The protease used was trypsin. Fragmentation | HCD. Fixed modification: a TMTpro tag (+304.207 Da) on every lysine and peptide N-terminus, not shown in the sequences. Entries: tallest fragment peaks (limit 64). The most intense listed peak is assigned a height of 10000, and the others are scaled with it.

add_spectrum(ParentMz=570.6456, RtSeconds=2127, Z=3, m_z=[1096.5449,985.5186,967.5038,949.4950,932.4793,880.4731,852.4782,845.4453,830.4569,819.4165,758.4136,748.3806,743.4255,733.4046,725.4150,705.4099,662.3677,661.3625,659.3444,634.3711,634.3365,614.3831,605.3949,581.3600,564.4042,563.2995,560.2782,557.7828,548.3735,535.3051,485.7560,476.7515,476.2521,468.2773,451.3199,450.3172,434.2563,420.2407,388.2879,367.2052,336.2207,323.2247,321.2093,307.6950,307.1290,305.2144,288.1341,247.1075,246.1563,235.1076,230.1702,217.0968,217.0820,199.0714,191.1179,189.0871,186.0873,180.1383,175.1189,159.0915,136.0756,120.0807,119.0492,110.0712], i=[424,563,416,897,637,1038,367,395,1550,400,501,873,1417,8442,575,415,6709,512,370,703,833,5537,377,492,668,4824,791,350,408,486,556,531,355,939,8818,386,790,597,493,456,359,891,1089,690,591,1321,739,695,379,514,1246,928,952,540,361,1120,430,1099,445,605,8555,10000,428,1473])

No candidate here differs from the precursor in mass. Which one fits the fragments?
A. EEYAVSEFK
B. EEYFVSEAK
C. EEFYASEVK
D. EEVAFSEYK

Selected: D, EEVAFSEYK. The matched b and y ions number 3 for A, 3 for B, 3 for C and 12 for D.

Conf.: 0.99
Labelled peaks: 451.3199 is y1, 614.3831 is y2, 307.6950 is y2++, 743.4255 is y3, 830.4569 is y4, 434.2563 is b1, 563.2995 is b2, 662.3677 is b3, 733.4046 is b4, 880.4731 is b5, 967.5038 is b6, 1096.5449 is b7, 725.4150 is y3-H2O, 949.4950 is b6-H2O, 535.3051 is a2, 634.3711 is a3, 705.4099 is a4, 852.4782 is a5, 189.0871 is int. SE-CO, 199.0714 is int. SE-H2O, 217.0820 is int. SE, 217.0968 is int. FS-H2O, 235.1076 is int. FS, 120.0807 is imm(F), 136.0756 is imm(Y), 305.2144 is whole tag